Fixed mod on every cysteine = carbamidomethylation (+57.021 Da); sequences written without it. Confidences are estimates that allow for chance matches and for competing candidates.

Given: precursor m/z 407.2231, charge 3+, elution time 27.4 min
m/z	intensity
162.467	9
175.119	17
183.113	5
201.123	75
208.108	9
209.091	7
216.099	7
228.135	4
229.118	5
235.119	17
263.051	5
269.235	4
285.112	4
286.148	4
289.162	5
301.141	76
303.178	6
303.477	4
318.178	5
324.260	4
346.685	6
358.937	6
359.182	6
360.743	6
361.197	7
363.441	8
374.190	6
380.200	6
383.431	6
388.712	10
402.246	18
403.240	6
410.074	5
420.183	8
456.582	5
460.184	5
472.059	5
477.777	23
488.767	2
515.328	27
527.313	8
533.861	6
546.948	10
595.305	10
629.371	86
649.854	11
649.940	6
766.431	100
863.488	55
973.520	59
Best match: DLQPHNIVQR
Confidence in the match: confident
Formula: C52H86N18O16
Calculated monoisotopic mass: 1218.6469 Da
Precursor error: +0.5 ppm
Explained intensity: 52%
Cleavages seen: 8 of 9
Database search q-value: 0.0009
From protein: Nuclear receptor-interacting protein 3-like (LOC113048161, A0A6P6K2W7)
Neutral mass: 1218.647 Da
Peak labels:
y_1 175.119
a_2 201.123
int. NI 228.135
b_2 229.118
int. PH 235.119
y_2-NH3 286.148
y_2 303.178
y_3 402.246
y_4 515.328
y_5 629.371
y_6 766.431
y_7 863.488

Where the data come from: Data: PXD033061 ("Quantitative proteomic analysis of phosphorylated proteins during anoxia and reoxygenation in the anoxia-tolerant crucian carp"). In terms of species, the sample is from Carassius carassius. Conditions of this sample: material: brain; extract: phosphopeptides (TiO2 enrichment). Protease: trypsin. Note that the instrument was Q Exactive.